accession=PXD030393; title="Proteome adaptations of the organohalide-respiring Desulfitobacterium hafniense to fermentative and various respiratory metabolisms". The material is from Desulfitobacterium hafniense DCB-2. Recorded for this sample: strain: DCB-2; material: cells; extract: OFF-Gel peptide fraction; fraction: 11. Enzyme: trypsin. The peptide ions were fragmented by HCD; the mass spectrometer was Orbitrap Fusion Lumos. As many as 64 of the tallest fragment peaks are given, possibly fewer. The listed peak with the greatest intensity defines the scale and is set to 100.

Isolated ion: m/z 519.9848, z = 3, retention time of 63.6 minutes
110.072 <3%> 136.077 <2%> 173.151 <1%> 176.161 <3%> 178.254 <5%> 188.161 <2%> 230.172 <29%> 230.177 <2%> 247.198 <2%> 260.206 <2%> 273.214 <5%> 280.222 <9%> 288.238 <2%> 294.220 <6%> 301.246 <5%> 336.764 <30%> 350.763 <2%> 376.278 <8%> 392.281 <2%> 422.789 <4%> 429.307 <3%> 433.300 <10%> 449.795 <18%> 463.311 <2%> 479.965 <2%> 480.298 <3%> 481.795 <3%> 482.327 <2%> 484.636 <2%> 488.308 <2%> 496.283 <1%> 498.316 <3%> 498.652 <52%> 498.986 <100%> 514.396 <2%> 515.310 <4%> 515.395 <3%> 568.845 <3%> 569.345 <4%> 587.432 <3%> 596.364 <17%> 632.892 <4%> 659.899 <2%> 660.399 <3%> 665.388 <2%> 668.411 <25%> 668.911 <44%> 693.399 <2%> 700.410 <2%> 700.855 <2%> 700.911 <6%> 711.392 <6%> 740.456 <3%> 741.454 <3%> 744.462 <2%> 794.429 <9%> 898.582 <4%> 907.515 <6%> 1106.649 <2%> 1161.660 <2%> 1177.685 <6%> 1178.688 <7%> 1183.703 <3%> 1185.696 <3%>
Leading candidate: [TMT6plex]-K[TMT6plex]IM[Oxidation]DYGK[TMT6plex], probability 0.90
Modified residues: a TMT 6/10/11-plex tag on the N-terminus, a TMT 6/10/11-plex tag on K1, oxidation on M3 and a TMT 6/10/11-plex tag on K7 | Intensity explained: 31% | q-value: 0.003 | Protein: Translation initiation factor IF-3 (infC, B8FZK0) | Residues: 85-91 | Neutral mass: 1556.933 Da | Order not shown by the fragments: none
Ion assignments:
136.077,immonium Y
230.172,intact tag
294.220,b1++
350.763,b2++
376.278,y1
433.300,y2
481.795,b4++
498.652,parent-CH4SO+++
587.432,b1
596.364,y3
711.392,y4
794.429,y5-CH4SO
898.582,b4-CH4SO
907.515,y6-CH4SO